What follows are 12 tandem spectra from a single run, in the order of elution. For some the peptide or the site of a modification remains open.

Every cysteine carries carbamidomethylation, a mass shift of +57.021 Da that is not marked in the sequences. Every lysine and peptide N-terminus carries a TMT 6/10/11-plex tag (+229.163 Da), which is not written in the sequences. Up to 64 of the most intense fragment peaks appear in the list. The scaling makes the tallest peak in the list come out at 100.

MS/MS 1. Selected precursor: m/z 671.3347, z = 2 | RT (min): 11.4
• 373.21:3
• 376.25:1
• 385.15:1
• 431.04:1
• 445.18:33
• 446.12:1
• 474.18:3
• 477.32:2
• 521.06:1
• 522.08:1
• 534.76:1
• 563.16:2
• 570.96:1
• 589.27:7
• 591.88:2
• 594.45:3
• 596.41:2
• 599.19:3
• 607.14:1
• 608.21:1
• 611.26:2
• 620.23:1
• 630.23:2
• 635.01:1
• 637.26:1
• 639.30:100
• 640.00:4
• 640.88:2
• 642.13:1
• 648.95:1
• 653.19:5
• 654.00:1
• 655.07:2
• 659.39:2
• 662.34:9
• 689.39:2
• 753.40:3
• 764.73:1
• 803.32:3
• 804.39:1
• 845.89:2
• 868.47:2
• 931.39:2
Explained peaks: 477.32 = y2 +TK, 753.40 = y4 +M(+15.99)E, 868.47 = y5 +D, 474.18 = b2 +ED, 589.27 = b3 +D, 662.34 = precursor-H2O++
Proposed peptide: EDDM(+15.99)ETK (confidence 90%)
Mods: oxidation on M4; From protein: Protein phosphatase methylesterase 1 (PPME1, Q9Y570); Order taken from the database: E1-D2, M4-E5, T6-K7

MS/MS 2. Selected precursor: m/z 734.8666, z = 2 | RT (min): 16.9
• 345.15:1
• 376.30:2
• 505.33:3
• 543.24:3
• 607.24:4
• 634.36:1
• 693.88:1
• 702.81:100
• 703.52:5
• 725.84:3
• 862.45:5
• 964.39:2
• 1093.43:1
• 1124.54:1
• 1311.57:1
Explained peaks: 376.30 = y1 +K, 505.33 = y2 +E, 634.36 = y3 +E, 862.45 = y5 +EV, 1124.54 = y7 +M(+15.99)D, 345.15 = b1 +D, 607.24 = b3 +M(+15.99)D, 964.39 = b6 +EVE, 1093.43 = b7 +E, 725.84 = precursor-H2O++
Proposed peptide: DM(+15.99)DEVEEK (confidence 90%)
Mods: oxidation on M2; From protein: Molybdopterin synthase catalytic subunit (MOCS2, O96007); Order taken from the database: M2-D3, E4-V5

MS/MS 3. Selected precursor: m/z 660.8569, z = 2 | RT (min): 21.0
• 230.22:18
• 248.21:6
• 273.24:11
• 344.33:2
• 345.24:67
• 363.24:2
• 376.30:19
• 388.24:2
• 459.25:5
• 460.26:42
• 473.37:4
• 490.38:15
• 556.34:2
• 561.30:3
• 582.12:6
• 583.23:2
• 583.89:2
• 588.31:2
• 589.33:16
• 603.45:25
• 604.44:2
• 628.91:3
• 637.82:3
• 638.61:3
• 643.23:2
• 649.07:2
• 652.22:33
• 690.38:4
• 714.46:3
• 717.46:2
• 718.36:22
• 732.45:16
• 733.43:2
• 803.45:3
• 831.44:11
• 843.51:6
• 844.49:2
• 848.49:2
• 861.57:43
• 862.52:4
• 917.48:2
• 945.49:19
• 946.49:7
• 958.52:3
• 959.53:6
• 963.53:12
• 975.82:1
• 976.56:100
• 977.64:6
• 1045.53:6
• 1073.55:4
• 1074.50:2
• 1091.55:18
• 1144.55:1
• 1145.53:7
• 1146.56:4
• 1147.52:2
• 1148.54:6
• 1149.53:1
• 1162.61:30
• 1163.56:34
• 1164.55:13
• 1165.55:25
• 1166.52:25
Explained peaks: 376.30 = y1 +K, 848.49 = y5, 976.56 = y7 +AG, 345.24 = b1 +D, 473.37 = b3 +AG, 588.31 = b4 +D, 717.46 = b5 +E, 945.49 = b7 +DL, 831.44 = y5-NH3, 958.52 = y7-H2O, 959.53 = y7-NH3, 388.24 = a2, 652.22 = precursor-H2O++, 946.49 = b7 isotope, 977.64 = y7 isotope
Proposed peptide: DAGDEDLK (confidence 95%)
Mods: only the fixed ones; From protein: DnaJ homolog subfamily B member 14 (DNAJB14, Q8TBM8); Order taken from the database: A2-G3, D6-L7

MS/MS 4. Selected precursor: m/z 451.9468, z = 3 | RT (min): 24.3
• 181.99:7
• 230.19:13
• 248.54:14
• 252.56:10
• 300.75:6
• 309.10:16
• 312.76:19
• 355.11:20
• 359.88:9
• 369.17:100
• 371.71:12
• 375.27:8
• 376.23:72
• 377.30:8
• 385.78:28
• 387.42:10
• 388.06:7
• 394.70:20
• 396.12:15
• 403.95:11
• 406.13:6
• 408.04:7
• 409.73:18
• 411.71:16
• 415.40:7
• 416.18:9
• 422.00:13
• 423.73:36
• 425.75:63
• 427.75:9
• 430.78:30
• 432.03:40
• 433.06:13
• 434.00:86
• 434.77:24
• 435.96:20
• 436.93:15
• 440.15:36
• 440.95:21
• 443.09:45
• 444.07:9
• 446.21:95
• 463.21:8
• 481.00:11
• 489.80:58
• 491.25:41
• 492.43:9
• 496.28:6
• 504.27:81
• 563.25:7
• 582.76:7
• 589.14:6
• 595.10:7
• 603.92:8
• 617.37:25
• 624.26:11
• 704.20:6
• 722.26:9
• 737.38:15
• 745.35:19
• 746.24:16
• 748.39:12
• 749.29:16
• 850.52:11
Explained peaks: 376.23 = y1 +K, 504.27 = y2 +Q, 617.37 = y3 +L, 624.26 = b3 +HQE, 312.76 = b3++, 737.38 = b4 +L, 369.17 = b4++, 850.52 = b5 +L, 425.75 = b5++, 489.80 = b6++ +Q, 446.21 = precursor-H2O+++, 377.30 = y1 isotope
Proposed peptide: HQELLQK (confidence 80%); LHQELGAK (confidence 15%)
Different peptides fit this precursor.

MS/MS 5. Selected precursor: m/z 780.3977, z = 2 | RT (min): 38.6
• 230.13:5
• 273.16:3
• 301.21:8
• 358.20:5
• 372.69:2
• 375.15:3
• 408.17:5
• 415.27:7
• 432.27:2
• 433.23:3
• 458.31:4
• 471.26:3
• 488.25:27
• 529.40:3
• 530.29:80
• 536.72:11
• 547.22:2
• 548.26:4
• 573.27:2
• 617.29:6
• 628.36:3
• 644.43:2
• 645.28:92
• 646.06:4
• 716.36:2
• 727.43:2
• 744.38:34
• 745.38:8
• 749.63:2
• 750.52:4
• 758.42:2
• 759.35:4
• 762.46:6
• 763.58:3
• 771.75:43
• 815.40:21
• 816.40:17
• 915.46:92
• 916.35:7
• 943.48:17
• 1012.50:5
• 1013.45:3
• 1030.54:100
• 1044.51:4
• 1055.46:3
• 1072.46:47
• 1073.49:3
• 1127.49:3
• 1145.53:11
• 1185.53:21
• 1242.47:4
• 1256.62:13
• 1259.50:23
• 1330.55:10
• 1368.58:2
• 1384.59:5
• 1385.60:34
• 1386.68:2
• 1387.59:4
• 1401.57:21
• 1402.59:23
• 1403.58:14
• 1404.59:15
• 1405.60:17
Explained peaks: 375.15 = y3 +AER, 488.25 = y4 +I, 816.40 = y7 +AQE, 915.46 = y8 +V, 458.31 = y8++, 1030.54 = y9 +D, 1145.53 = y10 +D, 573.27 = y10++, 1259.50 = y11 +N, 301.21 = b1 +A, 415.27 = b2 +N, 530.29 = b3 +D, 645.28 = b4 +D, 744.38 = b5 +V, 815.40 = b6 +A, 943.48 = b7 +Q, 1072.46 = b8 +E, 1185.53 = b9 +I, 1256.62 = b10 +A, 1385.60 = b11 +E, 358.20 = y3-NH3, 471.26 = y4-NH3, 1012.50 = y9-H2O, 1127.49 = y10-H2O, 1242.47 = y11-NH3, 628.36 = b4-NH3, 1055.46 = b8-NH3, 1368.58 = b11-NH3, 273.16 = a1, 716.36 = a5, 1044.51 = a8, 771.75 = precursor-H2O++, 916.35 = y8 isotope, 1073.49 = b8 isotope, 1386.68 = b11 isotope
Proposed peptide: ANDDVAQEIAER (confidence 99%)
Mods: only the fixed ones; From protein: Protein O-glucosyltransferase 1 (POGLUT1, Q8NBL1); Order taken from the database: none

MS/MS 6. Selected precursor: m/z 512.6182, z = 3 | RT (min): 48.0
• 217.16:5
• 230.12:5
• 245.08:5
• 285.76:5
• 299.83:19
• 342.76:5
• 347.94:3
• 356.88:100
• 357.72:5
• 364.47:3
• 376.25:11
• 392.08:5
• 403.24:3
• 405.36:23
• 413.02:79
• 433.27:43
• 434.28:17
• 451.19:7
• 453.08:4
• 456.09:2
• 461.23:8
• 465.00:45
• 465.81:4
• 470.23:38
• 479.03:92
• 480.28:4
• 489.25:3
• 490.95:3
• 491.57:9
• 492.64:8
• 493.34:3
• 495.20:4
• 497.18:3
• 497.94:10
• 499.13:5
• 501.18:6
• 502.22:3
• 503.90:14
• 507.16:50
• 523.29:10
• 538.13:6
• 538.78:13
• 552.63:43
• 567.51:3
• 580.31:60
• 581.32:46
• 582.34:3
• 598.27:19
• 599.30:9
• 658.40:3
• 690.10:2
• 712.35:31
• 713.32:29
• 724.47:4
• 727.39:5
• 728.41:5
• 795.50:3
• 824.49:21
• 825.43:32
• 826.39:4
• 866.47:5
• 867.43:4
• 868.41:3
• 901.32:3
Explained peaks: 376.25 = y1 +K, 433.27 = y2 +G, 217.16 = y2++, 580.31 = y3 +F, 727.39 = y4 +F, 824.49 = y5 +P, 413.02 = y5++, 470.23 = y6++ +N, 538.78 = y7++ +H, 461.23 = b3 +SSG, 598.27 = b4 +H, 299.83 = b4++, 712.35 = b5 +N, 356.88 = b5++, 405.36 = b6++ +P, 479.03 = b7++ +F, 552.63 = b8++ +F, 434.28 = y2 isotope, 599.30 = b4 isotope
Proposed peptide: SSGHNPFFGK (confidence 99%)
Mods: only the fixed ones; From protein: Protein DOP1B (DOP1B, Q9Y3R5); Order taken from the database: S1-G3

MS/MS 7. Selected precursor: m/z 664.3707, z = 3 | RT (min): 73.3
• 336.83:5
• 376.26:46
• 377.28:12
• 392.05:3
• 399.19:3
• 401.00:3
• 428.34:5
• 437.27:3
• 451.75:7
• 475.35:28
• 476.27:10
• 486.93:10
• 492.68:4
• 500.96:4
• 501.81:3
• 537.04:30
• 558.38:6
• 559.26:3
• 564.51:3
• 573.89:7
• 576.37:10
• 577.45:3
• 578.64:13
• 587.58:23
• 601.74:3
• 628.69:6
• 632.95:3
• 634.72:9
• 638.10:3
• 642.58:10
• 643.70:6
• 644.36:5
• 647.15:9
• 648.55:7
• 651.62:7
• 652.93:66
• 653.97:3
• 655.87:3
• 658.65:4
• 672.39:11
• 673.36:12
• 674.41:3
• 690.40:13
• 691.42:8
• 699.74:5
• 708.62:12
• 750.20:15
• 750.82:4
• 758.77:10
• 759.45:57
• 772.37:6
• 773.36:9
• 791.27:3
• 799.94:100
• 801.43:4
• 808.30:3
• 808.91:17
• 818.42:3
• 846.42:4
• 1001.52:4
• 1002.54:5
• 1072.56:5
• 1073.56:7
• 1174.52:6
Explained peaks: 376.26 = y1 +K, 475.35 = y2 +V, 576.37 = y3 +T, 690.40 = y4 +N, 818.42 = y5 +Q, 673.36 = b3 +QWE, 772.37 = b4 +V, 1001.52 = b6 +TQ, 1072.56 = b7 +A, 537.04 = b7++, 587.58 = b8++ +T, 708.62 = b10++ +QN, 758.77 = b11++ +T, 558.38 = y3-H2O, 672.39 = y4-H2O, 801.43 = y5-NH3, 486.93 = y7-H2O++, 642.58 = b9-H2O++, 377.28 = y1 isotope, 476.27 = y2 isotope, 577.45 = y3 isotope, 674.41 = b3 isotope
Proposed peptide: QWEVTQATQNTVK (confidence 99%)
Mods: only the fixed ones; From protein: FYVE and coiled-coil domain-containing protein 1 (FYCO1, Q9BQS8); Order taken from the database: Q1-E3, T5-Q6

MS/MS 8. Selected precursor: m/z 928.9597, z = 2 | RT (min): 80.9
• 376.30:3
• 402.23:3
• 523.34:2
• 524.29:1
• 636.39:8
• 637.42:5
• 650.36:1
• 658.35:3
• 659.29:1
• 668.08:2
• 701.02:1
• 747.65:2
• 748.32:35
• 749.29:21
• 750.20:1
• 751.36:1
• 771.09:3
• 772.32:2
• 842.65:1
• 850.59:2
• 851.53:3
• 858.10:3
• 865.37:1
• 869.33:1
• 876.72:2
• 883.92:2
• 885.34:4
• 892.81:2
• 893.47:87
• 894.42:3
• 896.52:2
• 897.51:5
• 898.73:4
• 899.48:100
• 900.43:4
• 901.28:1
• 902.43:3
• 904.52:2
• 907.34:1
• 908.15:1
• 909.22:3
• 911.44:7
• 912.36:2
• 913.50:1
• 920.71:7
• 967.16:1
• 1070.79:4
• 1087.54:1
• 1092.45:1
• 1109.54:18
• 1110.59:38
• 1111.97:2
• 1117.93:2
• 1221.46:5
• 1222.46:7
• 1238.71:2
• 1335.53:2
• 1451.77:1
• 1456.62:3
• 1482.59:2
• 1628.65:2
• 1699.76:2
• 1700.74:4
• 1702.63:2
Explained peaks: 376.30 = y1 +K, 523.34 = y2 +F, 636.39 = y3 +L, 1109.54 = y7, 402.23 = b2 +GD, 748.32 = b6, 1221.46 = b10, 749.29 = b6 isotope
Proposed peptide: GDSSGDPCTDLFK (confidence 90%)
Mods: only the fixed ones; From protein: TP53-regulated inhibitor of apoptosis 1 (TRIAP1, O43715); Order taken from the database: G1-D2, S3-D6, P7-D10

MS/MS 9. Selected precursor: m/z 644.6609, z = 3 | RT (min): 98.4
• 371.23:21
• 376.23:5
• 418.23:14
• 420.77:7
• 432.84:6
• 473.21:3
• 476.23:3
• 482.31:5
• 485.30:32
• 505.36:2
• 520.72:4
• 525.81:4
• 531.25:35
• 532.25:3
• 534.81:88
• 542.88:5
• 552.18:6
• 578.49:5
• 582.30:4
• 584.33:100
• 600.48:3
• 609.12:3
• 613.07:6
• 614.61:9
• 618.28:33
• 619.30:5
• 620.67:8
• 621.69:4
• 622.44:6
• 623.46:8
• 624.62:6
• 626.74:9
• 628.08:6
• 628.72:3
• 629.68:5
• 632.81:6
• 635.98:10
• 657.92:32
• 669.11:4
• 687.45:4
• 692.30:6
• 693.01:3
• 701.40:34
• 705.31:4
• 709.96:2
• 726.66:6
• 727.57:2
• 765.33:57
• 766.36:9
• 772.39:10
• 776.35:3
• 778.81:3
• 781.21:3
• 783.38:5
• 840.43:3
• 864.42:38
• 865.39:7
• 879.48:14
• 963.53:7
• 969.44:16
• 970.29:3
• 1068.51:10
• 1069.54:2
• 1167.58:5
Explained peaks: 371.23 = y3 +PVR, 531.25 = y4 +C, 618.28 = y5 +S, 765.33 = y6 +F, 864.42 = y7 +V, 963.53 = y8 +V, 482.31 = y8++, 418.23 = b2 +GM, 783.38 = b7, 840.43 = b8 +G, 420.77 = b8++, 969.44 = b9 +E, 485.30 = b9++, 1068.51 = b10 +V, 534.81 = b10++, 1167.58 = b11 +V, 584.33 = b11++, 657.92 = b12++ +F, 701.40 = b13++ +S, 879.48 = b16++ +CPV, 772.39 = b14-H2O++, 532.25 = y4 isotope, 619.30 = y5 isotope, 766.36 = y6 isotope, 865.39 = y7 isotope, 970.29 = b9 isotope, 1069.54 = b10 isotope
Proposed peptide: GMPPGGGGEVVFSCPVR (confidence 99%)
Mods: only the fixed ones; From protein: RNA 3'-terminal phosphate cyclase-like protein (RCL1, Q9Y2P8); Order taken from the database: G1-M2, P3-G7, P15-V16

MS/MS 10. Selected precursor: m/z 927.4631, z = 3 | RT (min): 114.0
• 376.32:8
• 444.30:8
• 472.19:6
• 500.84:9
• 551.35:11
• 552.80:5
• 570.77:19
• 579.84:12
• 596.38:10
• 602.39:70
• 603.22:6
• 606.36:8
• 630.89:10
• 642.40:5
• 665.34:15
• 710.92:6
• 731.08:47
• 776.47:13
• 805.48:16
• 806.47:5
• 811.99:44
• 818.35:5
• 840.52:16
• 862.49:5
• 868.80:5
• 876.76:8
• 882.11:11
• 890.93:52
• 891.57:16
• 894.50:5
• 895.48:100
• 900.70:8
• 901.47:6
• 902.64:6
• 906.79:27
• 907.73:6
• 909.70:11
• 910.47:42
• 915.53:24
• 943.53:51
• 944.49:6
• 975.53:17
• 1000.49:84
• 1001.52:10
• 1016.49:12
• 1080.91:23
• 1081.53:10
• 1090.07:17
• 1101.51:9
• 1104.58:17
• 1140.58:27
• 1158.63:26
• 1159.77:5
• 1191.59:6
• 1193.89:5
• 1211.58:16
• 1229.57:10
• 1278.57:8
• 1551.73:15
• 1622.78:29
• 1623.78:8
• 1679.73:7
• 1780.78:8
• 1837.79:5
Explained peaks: 376.32 = y1 +K, 602.39 = y3 +PE, 943.53 = y6 +PDE, 472.19 = y6++, 1000.49 = y7 +G, 500.84 = y7++, 1101.51 = y8 +T, 551.35 = y8++, 1158.63 = y9 +G, 579.84 = y9++, 1229.57 = y10 +A, 444.30 = b2 +VD, 642.40 = b4 +PT, 805.48 = b5 +Y, 862.49 = b6 +G, 975.53 = b7 +L, 1104.58 = b8 +E, 552.80 = b8++, 1191.59 = b9 +S, 596.38 = b9++, 1278.57 = b10 +S, 1551.73 = b12 +CI, 776.47 = b12++, 1622.78 = b13 +A, 811.99 = b13++, 1679.73 = b14 +G, 840.52 = b14++, 1780.78 = b15 +T, 890.93 = b15++, 1837.79 = b16 +G, 1090.07 = b19++ +PDE, 1140.58 = y9-H2O, 1211.58 = y10-H2O, 894.50 = y15-H2O++, 710.92 = b11-H2O++, 882.11 = b15-H2O++, 910.47 = b16-H2O++, 1016.49 = b18-H2O++, 1080.91 = b19-H2O++, 603.22 = y3 isotope, 806.47 = b5 isotope, 944.49 = y6 isotope, 1001.52 = y7 isotope, 1159.77 = y9 isotope, 1623.78 = b13 isotope
Proposed peptide: VDPTYGLESSCIAGTGPDEPEK (confidence 99%)
Mods: only the fixed ones; From protein: SWI/SNF complex subunit SMARCC1 (SMARCC1, Q92922); Order taken from the database: V1-D2, P3-T4, C11-I12, P17-E19, P20-E21

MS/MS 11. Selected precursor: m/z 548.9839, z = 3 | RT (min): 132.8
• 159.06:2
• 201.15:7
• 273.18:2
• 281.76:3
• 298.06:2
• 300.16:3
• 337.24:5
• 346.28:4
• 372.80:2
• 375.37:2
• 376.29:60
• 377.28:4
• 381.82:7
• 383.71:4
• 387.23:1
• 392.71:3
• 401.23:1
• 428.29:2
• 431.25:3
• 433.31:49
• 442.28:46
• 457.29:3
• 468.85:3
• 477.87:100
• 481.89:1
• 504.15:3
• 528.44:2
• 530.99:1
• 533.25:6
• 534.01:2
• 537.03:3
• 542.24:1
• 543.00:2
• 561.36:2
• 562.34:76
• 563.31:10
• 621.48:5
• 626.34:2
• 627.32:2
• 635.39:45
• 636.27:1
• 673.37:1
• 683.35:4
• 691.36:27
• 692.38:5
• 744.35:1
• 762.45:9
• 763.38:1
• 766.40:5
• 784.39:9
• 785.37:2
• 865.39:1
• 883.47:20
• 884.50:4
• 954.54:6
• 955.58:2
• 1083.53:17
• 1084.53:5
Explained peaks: 376.29 = y1 +K, 562.34 = y2 +W, 281.76 = y2++, 691.36 = y3 +E, 346.28 = y3++, 762.45 = y4 +A, 381.82 = y4++, 431.25 = y5++ +V, 457.29 = b2 +IN, 683.35 = b4 +PE, 784.39 = b5 +T, 392.71 = b5++, 883.47 = b6 +V, 442.28 = b6++, 954.54 = b7 +A, 477.87 = b7++, 1083.53 = b8 +E, 635.39 = b9++ +W, 766.40 = b5-H2O, 383.71 = b5-H2O++, 433.31 = b6-H2O++, 468.85 = b7-H2O++, 533.25 = b8-H2O++, 159.06 = Imm-W, 377.28 = y1 isotope, 563.31 = y2 isotope, 692.38 = y3 isotope, 763.38 = y4 isotope, 785.37 = b5 isotope, 884.50 = b6 isotope, 955.58 = b7 isotope, 1084.53 = b8 isotope
Proposed peptide: INPETVAEWK (confidence 99%)
Mods: only the fixed ones; From protein: ORC ubiquitin ligase 1 (OBI1, Q5W0B1); Order taken from the database: I1-N2, P3-E4

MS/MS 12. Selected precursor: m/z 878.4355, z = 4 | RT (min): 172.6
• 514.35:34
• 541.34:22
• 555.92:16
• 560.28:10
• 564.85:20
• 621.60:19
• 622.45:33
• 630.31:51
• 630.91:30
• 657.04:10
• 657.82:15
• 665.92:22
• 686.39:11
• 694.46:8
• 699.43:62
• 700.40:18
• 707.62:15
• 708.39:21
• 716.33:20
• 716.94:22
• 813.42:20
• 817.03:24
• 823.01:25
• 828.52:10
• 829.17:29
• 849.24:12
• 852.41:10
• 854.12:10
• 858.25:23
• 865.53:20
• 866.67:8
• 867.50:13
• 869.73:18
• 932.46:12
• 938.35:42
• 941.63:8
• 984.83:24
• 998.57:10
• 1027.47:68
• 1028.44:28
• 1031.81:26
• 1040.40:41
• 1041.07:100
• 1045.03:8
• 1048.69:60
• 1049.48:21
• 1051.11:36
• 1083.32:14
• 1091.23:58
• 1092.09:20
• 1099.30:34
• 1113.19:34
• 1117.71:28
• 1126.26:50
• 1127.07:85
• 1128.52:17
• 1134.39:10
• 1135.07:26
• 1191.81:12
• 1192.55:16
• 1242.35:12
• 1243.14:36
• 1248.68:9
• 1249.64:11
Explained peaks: 560.28 = y4, 1027.47 = y8, 514.35 = y8++, 1128.52 = y9 +T, 630.31 = y10++ +M, 1048.69 = y18++, 1099.30 = y19++ +T, 938.35 = y25+++, 541.34 = b3 +TPI, 699.43 = b5 +GT, 867.50 = b7 +PA, 998.57 = b8 +M, 1083.32 = b19++, 1117.71 = b20-H2O++, 700.40 = b5 isotope, 1028.44 = y8 isotope
Proposed peptide: TPIGTPAMNMATPTPGHIM(+15.99)SMTPEQLQAWR (confidence 50%); TPIGTPAMNM(+15.99)ATPTPGHIMSMTPEQLQAWR (confidence 30%); TPIGTPAM(+15.99)NMATPTPGHIMSMTPEQLQAWR (confidence 5%)
The site of the modification is ambiguous.
From protein: Splicing factor 3B subunit 1 (SF3B1, O75533)

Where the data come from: Sample origin: Homo sapiens. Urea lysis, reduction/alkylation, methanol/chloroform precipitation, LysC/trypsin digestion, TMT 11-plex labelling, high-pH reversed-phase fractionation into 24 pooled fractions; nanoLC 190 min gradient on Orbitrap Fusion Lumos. Recorded for this sample: run type: fraction series; strain: Jurkat; material: cells; health: T-cell acute lymphoblastic leukemia cell line; time: 4 hours; tmt channels: vehicle (DMSO) x3, ALV1 1 µM, ALV2 1 µM; fraction: 1. Digestion of the proteins employed trypsin. Precursors were fragmented using CID; instrument: Orbitrap Fusion Lumos. Low-resolution MS/MS; allow 0.5 m/z on fragment masses.